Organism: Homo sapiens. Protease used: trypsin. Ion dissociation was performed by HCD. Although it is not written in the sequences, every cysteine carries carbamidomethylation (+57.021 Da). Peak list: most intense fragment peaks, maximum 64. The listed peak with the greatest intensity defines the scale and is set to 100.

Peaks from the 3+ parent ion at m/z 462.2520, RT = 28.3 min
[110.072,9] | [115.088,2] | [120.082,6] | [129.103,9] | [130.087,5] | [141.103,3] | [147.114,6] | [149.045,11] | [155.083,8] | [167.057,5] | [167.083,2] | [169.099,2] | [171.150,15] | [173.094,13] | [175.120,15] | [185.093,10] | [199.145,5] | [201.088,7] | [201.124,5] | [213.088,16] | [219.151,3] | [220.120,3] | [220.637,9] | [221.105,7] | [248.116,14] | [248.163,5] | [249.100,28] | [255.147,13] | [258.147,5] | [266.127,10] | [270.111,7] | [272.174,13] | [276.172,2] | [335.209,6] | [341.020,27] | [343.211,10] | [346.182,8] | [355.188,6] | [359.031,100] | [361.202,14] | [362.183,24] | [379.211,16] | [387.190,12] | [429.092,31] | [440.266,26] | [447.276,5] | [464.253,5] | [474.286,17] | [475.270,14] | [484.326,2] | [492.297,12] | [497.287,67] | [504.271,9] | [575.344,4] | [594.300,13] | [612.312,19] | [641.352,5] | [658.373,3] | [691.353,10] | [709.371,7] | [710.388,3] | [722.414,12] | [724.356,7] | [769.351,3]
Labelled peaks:
immonium H 110.072
internal-PA-CO 141.103
internal-GP 155.083
internal-PS-H2O 167.083
internal-PA 169.099
y1 175.120
internal-PS 185.093
internal-PD 213.088
y4^2 220.637
b2-H2O 248.116
b2-NH3 249.100
y2-NH3 255.147
b2 266.127
internal-PDG 270.111
y2 272.174
y3 343.211
y7-H2O^2 346.182
y7^2 355.188
b3-H2O 361.202
b3-NH3 362.183
b3 379.211
y4 440.266
b4-H2O 474.286
b4-NH3 475.270
b4 492.297
y5 497.287
y6-H2O 594.300
y6 612.312
b6-H2O 658.373
y7-H2O 691.353
y7 709.371
Leading candidate: QHILPSPDGPAPR, confident
Modifications: none
Chemical formula: C61H97N19O18
Calculated mass: 1383.7259 Da
Share of listed intensity explained: 55%
Bond coverage: 10 of 12
From protein: DAP3-binding cell death enhancer 1 (DELE1, Q14154)
Organism: Homo sapiens
Precursor neutral mass: 1383.734 Da